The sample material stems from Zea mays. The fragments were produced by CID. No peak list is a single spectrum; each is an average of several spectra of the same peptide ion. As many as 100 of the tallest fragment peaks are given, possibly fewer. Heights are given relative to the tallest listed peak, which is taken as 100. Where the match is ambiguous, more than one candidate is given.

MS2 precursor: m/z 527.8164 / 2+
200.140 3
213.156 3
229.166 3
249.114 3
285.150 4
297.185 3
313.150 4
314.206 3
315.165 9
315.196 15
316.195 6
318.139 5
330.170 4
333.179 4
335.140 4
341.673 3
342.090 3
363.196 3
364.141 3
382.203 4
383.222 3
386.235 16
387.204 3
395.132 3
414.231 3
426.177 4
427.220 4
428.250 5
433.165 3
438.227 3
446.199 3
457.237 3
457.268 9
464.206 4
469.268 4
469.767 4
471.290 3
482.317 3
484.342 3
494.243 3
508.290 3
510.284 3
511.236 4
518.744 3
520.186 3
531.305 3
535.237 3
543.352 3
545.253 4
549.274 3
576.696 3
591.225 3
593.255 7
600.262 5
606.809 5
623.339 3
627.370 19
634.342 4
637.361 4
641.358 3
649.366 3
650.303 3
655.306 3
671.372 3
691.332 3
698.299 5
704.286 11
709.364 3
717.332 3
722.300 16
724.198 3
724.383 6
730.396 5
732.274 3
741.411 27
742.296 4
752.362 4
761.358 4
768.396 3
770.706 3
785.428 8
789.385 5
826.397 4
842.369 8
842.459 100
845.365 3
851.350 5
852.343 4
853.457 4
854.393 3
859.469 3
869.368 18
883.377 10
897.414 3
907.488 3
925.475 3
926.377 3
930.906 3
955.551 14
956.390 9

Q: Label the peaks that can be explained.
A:
y3 +PAK 315.196
y4 +A 386.235
y5 +A 457.268
y7 +VA 627.370
y8 +N 741.411
y9 +T 842.459
y10 +L 955.551
b2 +VL 213.156
b3 +T 314.206
b4 +N 428.250
y2-H2O 200.140
y3-H2O 297.185
y8-NH3 724.383
y10-H2O^2 469.268
y10-NH3^2 469.767
b5-NH3 510.284
internal NVA 285.150
internal TNV 315.165
y3 iso1 316.195

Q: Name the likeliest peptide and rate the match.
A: VLTNVAAAPAK, 0.99

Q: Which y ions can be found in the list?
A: y3, y4, y5, y7, y8, y9 and y10.